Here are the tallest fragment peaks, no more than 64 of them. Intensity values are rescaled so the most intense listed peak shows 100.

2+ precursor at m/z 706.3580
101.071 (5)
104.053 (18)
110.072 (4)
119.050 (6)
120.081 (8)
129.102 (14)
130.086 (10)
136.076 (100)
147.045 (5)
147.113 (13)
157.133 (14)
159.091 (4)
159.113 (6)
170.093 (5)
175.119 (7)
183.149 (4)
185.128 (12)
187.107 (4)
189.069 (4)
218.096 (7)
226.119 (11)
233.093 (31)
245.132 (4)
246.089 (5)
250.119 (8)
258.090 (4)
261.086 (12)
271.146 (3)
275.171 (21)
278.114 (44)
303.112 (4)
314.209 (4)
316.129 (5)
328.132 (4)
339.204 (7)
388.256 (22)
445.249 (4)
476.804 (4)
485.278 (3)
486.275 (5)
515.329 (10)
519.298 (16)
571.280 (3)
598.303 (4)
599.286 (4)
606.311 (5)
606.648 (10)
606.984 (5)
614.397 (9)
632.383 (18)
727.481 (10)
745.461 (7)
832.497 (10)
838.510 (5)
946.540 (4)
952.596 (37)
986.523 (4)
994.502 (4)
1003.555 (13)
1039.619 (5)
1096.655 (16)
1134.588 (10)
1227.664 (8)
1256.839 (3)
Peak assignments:
y(1)+ +K: 147.113
y(3)+ +GA: 275.171
y(4)+ +I: 388.256
y(5)+ +M: 519.298
y(6)+ +L: 632.383
y(7)+ +L: 745.461
y(8)+ +S: 832.497
y(9)+ +N: 946.540
y(10)+ +G: 1003.555
y(11)+ +M: 1134.588
b(2)+ +YN: 278.114
y(1)-H2O+: 129.102
y(1)-NH3+: 130.086
y(10)-NH3+: 986.523
b(2)-NH3+: 261.086
a(2)+: 250.119
int MG: 189.069
int NM-CO: 218.096
int LM: 245.132
int NM: 246.089
int NMG: 303.112
int SLL: 314.209
int SLLM: 445.249
imm M: 104.053
imm Y: 136.076
Proposed peptide: YNMGNSLLMIGAK 99%
Modified residues: none; Theoretical neutral mass: 1410.6999 Da; Matched intensity: 55%; Observed mass: 1410.701 Da; Residues the ladder does not order: Y1-N2, G11-A12

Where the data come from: Proteolytic enzyme: trypsin. Spectra were acquired by HCD fragmentation; the instrument was Q Exactive.